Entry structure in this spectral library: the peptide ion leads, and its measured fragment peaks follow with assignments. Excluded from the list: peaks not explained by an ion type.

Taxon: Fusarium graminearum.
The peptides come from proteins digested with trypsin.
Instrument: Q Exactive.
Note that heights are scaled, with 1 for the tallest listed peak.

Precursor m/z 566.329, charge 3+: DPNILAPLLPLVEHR
175.120, 0.09 "y1+"; 183.150, 0.19 "int(PL-CO)"; 185.093, 0.04 "a2+"; 211.145, 0.19 "int(PL)"; 212.103, 0.08 "int(PN)"; 213.087, 0.04 "b2+"
282.183, 0.05 "int(LAP)"; 312.178, 0.16 "y2+"; 324.228, 0.05 "int(PLL)"; 325.189, 0.07 "int(PNI)"; 327.131, 0.14 "b3+"; 327.192, 0.02 "y5++"
375.717, 0.23 "y6++"; 395.265, 0.03 "int(ILAP)"; 412.219, 0.07 "a4+"; 432.260, 0.03 "y7++"; 438.274, 0.02 "int(PNIL)"; 439.257, 0.04 "int(PLVE)"
440.215, 0.12 "b4+"; 509.308, 0.05 "int(PNILA)"; 536.273, 0.02 "b5-NH3+"; 537.327, 0.04 "y9++"; 540.290, 0.25 "y4+"; 553.299, 0.08 "b5+"
606.331, 0.02 "b6-H2O+"; 607.309, 0.03 "b6-NH3+"; 624.337, 0.29 "b6+"; 653.374, 0.19 "y5+"; 721.394, 0.05 "b7+"; 733.400, 0.04 "y6-NH3+"
750.428, 1.00 "y6+"; 834.474, 0.05 "b8+"; 863.513, 0.09 "y7+"; 976.599, 0.03 "y8+"; 1073.652, 0.07 "y9+"
Confidence in the match: almost certain

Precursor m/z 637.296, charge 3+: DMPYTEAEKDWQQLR
136.076, 0.38 "Y immonium"; 175.119, 0.36 "y1+"; 219.080, 0.97 "a2+"; 544.322, 0.36 "y4+"; 587.310, 0.26 "y9++"; 702.352, 0.83 "y11++"
702.851, 1.00 "y11++ isotope"; 730.402, 0.79 "y5+"; 832.409, 0.53 "y13++"; 832.909, 0.81 "y13++ isotope"; 845.428, 0.97 "y6+"; 973.523, 0.59 "y7+"
1102.568, 0.38 "y8+"; 1173.605, 0.37 "y9+"; 1403.707, 0.28 "y11+"
Confidence in the match: almost certain

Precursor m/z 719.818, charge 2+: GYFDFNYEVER
120.081, 1.00 "F immonium"; 136.076, 0.54 "Y immonium"; 175.120, 0.18 "y1+"; 193.098, 0.80 "a2+"; 221.093, 0.23 "b2+"; 235.108, 0.21 "int(FD-CO)"
262.120, 0.05 "int(FN)"; 263.103, 0.17 "int(FD)"; 287.136, 0.04 "y2-NH3+"; 304.162, 0.07 "y2+"; 403.231, 0.14 "y3+"; 532.274, 0.15 "y4+"
695.338, 0.27 "y5+"; 809.381, 0.37 "y6+"; 956.452, 0.46 "y7+"; 1054.448, 0.04 "y8-NH3+"; 1071.478, 0.54 "y8+"; 1218.549, 0.25 "y9+"
Confidence in the match: almost certain